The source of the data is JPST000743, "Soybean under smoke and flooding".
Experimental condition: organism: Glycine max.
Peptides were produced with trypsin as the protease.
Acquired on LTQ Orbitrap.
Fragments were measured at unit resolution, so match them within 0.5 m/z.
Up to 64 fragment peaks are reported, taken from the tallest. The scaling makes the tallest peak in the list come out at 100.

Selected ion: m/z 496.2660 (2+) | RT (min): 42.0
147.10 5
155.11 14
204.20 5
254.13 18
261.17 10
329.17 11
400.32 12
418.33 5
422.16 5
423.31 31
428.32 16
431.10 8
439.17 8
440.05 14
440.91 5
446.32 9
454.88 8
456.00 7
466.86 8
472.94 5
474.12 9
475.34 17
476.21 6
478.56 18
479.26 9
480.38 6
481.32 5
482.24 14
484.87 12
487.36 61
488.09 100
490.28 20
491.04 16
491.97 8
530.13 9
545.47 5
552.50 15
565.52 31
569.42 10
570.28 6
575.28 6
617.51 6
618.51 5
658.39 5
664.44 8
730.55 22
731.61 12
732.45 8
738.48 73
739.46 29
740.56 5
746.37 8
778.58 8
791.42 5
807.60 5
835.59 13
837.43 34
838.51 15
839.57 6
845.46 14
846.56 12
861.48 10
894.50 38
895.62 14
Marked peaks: {"y1 +K": 147.10, "y3 +YL": 423.31, "y5 +WE": 738.48, "y6 +V": 837.43, "y7 +G": 894.50, "b2 +PG": 155.11, "b3 +V": 254.13, "b5 +WE": 569.42, "b7 +YL": 845.46, "b4-H2O": 422.16, "prec-H2O 2+": 487.36, "prec-NH3 2+": 488.09, "y5 iso1": 739.46, "y6 iso1": 838.51, "y7 iso1": 895.62}
Possible peptides:
1. PGVWEYLK | 99%
Chemical formula: C49H70N10O12
Calculated mass: 990.5175 Da
Precursor mass error: -0.0 ppm
Explained intensity: 49%
Cleavages seen: 5 of 7
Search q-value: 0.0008